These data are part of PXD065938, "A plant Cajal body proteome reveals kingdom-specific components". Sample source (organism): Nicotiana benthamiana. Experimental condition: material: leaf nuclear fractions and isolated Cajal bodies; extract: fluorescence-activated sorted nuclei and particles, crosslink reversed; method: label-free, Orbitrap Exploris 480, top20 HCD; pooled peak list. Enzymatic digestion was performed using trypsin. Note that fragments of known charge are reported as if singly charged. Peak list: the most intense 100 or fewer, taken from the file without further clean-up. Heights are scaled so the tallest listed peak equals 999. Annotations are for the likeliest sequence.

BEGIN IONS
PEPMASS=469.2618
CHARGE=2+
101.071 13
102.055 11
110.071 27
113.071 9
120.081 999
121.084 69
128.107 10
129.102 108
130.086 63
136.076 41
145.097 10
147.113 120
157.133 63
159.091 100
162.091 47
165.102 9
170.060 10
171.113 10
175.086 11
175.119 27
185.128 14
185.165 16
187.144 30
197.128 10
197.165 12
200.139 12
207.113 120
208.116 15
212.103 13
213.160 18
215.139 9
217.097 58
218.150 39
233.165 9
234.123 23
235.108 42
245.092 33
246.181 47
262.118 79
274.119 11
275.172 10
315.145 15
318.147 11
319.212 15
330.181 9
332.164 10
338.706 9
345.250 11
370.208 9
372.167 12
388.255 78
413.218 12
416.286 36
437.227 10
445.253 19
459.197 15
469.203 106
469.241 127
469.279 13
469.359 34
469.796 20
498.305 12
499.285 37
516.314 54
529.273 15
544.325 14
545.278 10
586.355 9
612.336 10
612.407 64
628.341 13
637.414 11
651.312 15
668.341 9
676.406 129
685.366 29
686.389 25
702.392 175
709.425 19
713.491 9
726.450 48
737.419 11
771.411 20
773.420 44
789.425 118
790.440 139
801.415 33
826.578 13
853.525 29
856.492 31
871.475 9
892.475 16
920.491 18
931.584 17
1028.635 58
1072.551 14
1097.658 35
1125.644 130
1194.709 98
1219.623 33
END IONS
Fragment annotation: y1 at 147.113, y2 at 246.181, y3 at 345.250, y4 at 416.286, y6 at 676.406, y6++ at 338.706, b2 at 262.118, y1-H2O at 129.102, y1-NH3 at 130.086, y6-CH4SO at 612.407, y7-CH4SO at 726.450, y7-NH3 at 773.420, b2-NH3 at 245.092, b5-CH4SO at 529.273, b6-CH4SO at 628.341, a2 at 234.123, internal AV at 171.113, internal M(+15.99)AV at 318.147, internal LM(+15.99)A at 332.164, immonium F at 120.081, immonium F isotope at 121.084
Interpretation: FNLM(+15.99)AVVK (secure, 99%)
Calculated monoisotopic mass: 936.5103 Da
Error: -1.3 ppm